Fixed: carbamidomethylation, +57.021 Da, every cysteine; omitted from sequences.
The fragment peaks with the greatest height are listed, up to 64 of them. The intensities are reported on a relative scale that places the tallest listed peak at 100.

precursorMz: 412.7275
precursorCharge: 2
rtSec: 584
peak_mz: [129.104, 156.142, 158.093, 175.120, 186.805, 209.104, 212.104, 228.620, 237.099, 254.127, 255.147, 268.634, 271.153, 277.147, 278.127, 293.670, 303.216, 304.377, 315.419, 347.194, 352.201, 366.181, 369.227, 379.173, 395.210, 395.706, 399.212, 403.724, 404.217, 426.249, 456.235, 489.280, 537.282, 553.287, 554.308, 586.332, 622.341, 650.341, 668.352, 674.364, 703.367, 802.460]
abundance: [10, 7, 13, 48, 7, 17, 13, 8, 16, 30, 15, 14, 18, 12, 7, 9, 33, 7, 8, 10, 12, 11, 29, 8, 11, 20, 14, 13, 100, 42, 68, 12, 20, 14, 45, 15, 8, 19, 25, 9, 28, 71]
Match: NRQGPPR
ID confidence: very high
Modifications: none
Monoisotopic mass: 823.4413 Da
Bonds covered: 5 of 6
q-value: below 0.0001
From protein: Ataxin-2 homolog isoform X1 (LOC113503090, A0A7E5WK36)
Residues: 7-13
Species: Trichoplusia ni
Observed mass: 823.440 Da
Annotated peaks: 404.217 -> p-NH3++ | 456.235 -> b4+ | 175.120 -> y1+ | 554.308 -> y5+ | 426.249 -> y4+ | 254.127 -> b2-NH3+ | 369.227 -> y3+ | 537.282 -> y5-NH3+ | 650.341 -> b6+ | 271.153 -> b2+ | 255.147 -> y2-NH3+ | 399.212 -> b3+ | 553.287 -> b5+ | 268.634 -> b5-NH3++ | 403.724 -> p-H2O++ | 158.093 -> y1-NH3+ | 352.201 -> y3-NH3+ | 277.147 -> b5++ | 347.194 -> y6-NH3++ | 622.341 -> a6+ | 228.620 -> b4++

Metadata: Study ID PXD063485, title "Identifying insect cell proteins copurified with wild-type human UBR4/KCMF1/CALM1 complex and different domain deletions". Sample from Trichoplusia ni. Sample details: strain: High Five cells; material: purified recombinant human UBR4/KCMF1/CALM1 complex with copurified insect proteins; extract: HisTrap affinity and size-exclusion purification. Cleavage enzyme: trypsin. The peptide ions were fragmented by HCD; the mass spectrometer was Orbitrap Exploris 480.